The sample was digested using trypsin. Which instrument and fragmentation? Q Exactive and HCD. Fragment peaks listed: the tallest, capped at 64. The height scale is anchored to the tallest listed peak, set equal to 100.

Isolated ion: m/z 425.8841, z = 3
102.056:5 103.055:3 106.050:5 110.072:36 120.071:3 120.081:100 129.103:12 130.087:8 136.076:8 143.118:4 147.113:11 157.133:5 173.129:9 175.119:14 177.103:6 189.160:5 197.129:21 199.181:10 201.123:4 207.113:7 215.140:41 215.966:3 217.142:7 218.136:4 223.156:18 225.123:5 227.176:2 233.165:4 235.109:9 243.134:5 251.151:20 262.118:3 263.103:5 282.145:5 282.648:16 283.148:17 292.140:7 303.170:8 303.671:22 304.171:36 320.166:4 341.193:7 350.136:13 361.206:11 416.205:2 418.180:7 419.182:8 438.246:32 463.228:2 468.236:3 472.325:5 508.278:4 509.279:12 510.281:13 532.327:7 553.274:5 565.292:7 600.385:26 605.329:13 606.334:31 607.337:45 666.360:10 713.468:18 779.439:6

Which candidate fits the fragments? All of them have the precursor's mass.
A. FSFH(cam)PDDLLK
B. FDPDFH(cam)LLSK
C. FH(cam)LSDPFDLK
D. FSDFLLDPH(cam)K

FSDFLLDPH(cam)K, option D. Matched b and y fragment ions: 2 for A, 2 for B, 1 for C and 8 for D.

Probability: 0.90
Matched peaks:
120.081	Imm-F
110.072	Imm-H
438.246	y3
350.136	b3
129.103	y1-H2O
147.113	y1
666.360	y5
235.109	b2
130.087	y1-NH3
207.113	a2
341.193	y2
779.439	y6
553.274	y4